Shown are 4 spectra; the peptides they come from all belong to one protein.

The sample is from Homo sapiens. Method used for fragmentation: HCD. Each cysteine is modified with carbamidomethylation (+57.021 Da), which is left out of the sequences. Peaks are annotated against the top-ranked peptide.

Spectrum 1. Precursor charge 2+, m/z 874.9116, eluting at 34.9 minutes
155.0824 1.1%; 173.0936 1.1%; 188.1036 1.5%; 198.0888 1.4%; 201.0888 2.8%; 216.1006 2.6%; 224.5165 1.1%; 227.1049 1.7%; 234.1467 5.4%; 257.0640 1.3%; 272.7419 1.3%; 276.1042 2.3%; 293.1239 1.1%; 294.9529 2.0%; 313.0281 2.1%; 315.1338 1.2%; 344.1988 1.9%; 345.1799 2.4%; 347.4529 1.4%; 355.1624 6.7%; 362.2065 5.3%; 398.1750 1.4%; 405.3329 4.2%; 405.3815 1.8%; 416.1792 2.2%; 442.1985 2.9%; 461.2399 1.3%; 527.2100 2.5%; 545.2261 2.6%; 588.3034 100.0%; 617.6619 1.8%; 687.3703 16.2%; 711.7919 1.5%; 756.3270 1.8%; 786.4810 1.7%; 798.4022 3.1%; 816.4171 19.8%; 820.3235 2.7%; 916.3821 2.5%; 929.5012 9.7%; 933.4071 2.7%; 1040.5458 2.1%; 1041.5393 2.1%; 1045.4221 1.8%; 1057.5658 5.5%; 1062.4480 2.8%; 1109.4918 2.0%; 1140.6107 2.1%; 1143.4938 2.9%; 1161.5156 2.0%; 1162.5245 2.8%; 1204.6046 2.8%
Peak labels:
173.0936,a2
188.1036,internal NT-CO
198.0888,internal NT-H2O
201.0888,b2
216.1006,internal NT
227.1049,internal PE
234.1467,y2
276.1042,internal M[Oxidation]Q
315.1338,b3
344.1988,y3-H2O
345.1799,y3-NH3
355.1624,internal PEQ
362.2065,y3
398.1750,b4-H2O
416.1792,b4
442.1985,internal PEQS
527.2100,b5-H2O
545.2261,b5
588.3034,y5
687.3703,y6
756.3270,b7-CH4SO
798.4022,y7-H2O
816.4171,y7
820.3235,b7
916.3821,b8-NH3
929.5012,y8
933.4071,b8
1040.5458,y9-NH3
1045.4221,b9-NH3
1057.5658,y9
1062.4480,b9
1143.4938,b10-H2O
1161.5156,b10
1162.5245,b10 isotope
1204.6046,y10
Top hit: AENTEM[Oxidation]QIEVPEQSK (confidence 99%)

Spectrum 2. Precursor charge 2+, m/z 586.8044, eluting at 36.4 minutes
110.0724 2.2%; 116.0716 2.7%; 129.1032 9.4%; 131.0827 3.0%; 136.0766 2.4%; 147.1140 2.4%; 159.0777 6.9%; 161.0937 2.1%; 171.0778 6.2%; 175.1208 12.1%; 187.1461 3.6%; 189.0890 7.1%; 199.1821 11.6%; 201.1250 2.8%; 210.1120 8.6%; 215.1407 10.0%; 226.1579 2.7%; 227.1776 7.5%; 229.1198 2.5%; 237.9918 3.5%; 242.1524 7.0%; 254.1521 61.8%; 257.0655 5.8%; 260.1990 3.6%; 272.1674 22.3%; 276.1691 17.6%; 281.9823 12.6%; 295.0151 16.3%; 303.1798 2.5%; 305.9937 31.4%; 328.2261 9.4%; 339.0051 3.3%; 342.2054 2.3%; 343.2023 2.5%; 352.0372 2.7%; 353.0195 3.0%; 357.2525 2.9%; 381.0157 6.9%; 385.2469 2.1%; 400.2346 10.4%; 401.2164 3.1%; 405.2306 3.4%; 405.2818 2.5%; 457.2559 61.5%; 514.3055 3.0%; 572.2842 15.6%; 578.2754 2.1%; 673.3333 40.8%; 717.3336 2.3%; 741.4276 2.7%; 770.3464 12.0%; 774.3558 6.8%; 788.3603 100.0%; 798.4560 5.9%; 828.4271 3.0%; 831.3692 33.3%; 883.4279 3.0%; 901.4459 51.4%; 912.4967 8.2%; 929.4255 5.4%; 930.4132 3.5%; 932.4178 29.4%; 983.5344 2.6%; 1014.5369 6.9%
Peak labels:
131.0827,a2
159.0777,b2
175.1208,y1
187.1461,internal TL-CO
199.1821,internal LL-CO
201.1250,internal LD-CO
215.1407,internal TL
227.1776,internal LL
229.1198,internal LD
254.1521,b3-H2O
303.1798,y2
328.2261,internal TLL
342.2054,internal LLD
357.2525,a4
385.2469,b4
400.2346,y3
457.2559,y4
572.2842,y5
673.3333,y6
770.3464,y7-H2O
788.3603,y7
883.4279,y8-H2O
901.4459,y8
1014.5369,y9
Top hit: GTLLDTDGPQR (confidence 99%)

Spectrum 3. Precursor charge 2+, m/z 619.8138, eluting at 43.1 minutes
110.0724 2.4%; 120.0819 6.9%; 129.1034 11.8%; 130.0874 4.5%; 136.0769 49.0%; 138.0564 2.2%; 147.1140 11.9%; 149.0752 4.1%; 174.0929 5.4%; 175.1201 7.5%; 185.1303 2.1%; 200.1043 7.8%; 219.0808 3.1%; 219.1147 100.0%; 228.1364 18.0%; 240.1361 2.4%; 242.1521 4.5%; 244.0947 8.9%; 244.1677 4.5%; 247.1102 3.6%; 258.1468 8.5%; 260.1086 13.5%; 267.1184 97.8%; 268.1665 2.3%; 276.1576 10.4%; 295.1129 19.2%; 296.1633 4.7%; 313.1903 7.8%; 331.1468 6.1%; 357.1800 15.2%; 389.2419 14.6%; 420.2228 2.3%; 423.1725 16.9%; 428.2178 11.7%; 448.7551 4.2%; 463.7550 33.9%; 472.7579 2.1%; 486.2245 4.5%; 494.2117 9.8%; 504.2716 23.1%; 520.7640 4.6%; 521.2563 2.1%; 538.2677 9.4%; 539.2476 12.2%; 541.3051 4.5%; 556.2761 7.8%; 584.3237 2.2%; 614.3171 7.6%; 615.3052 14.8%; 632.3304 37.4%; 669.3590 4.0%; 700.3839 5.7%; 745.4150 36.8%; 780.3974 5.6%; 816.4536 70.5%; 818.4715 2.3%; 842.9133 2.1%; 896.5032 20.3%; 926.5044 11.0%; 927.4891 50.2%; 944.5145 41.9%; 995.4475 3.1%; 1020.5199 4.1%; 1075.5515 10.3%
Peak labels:
129.1034,y1-H2O
130.0874,y1-NH3
136.0769,Y immonium
147.1140,y1
185.1303,internal AI
200.1043,internal QA
242.1521,internal IQ
244.0947,internal QD
258.1468,y2-H2O
260.1086,internal MQ
267.1184,a2
276.1576,y2
295.1129,b2
313.1903,internal QAI
331.1468,internal MQA
357.1800,internal IQD
389.2419,y3
423.1725,b3
428.2178,internal AIQD
463.7550,y8-H2O++
472.7579,y8++
486.2245,internal QDIE
494.2117,b4
504.2716,y4
614.3171,y5-H2O
615.3052,y5-NH3
632.3304,y5
745.4150,y6
816.4536,y7
926.5044,y8-H2O
927.4891,y8-NH3
944.5145,y8
1075.5515,y9
Top hit: YMQAIQDIEK (confidence 99%)

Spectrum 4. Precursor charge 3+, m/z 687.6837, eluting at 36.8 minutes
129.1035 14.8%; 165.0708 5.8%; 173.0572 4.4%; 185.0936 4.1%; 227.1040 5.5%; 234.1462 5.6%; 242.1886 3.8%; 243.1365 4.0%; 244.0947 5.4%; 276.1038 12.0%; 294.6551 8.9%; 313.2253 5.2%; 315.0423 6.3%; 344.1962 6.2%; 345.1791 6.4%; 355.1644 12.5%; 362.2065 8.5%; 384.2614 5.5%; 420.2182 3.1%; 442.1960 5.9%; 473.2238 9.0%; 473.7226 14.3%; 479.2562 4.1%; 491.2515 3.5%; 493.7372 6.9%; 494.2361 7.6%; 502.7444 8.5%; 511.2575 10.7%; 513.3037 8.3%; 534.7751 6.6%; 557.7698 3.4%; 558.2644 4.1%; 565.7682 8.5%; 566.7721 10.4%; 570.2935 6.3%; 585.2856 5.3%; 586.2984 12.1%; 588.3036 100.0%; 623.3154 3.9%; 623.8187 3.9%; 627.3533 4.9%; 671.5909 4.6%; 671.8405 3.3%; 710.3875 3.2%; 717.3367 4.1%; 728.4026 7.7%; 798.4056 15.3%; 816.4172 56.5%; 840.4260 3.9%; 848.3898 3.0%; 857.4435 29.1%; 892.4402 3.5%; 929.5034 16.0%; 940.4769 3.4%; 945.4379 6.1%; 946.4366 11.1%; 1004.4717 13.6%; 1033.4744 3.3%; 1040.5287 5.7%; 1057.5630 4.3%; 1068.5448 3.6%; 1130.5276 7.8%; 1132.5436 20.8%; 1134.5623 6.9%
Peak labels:
129.1035,y1-H2O
227.1040,internal PE
234.1462,y2
242.1886,b2
243.1365,internal IE
244.0947,internal EN
276.1038,internal M[Oxidation]Q
294.6551,y5++
313.2253,b3
344.1962,y3-H2O
345.1791,y3-NH3
355.1644,internal PEQ
362.2065,y3
384.2614,b4
420.2182,b8-H2O++
442.1960,internal PEQS
491.2515,y4
493.7372,b9-H2O++
494.2361,b9-NH3++
502.7444,b9++
513.3037,b5
557.7698,b10-H2O++
558.2644,b10-NH3++
566.7721,b10++
570.2935,y5-H2O
588.3036,y5
623.3154,b11++
623.8187,b11++ isotope
627.3533,b6
710.3875,b7-H2O
728.4026,b7
798.4056,y7-H2O
816.4172,y7
840.4260,b8-NH3
857.4435,b8
929.5034,y8
940.4769,b9-CH4SO
1004.4717,b9
1040.5287,y9-NH3
1057.5630,y9
1068.5448,b10-CH4SO
1132.5436,b10
Top hit: KLAAENTEM[Oxidation]QIEVPEQSK (confidence 99%)

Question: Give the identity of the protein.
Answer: Sorting nexin-31 (SNX31, Q8N9S9).

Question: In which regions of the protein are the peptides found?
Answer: YMQAIQDIEK (225-234), GTLLDTDGPQR (327-337), KLAAENTEMQIEVPEQSK (382-399), AENTEMQIEVPEQSK (385-399).

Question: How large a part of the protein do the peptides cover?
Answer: The protein has 440 residues and they cover 39 of them (9%).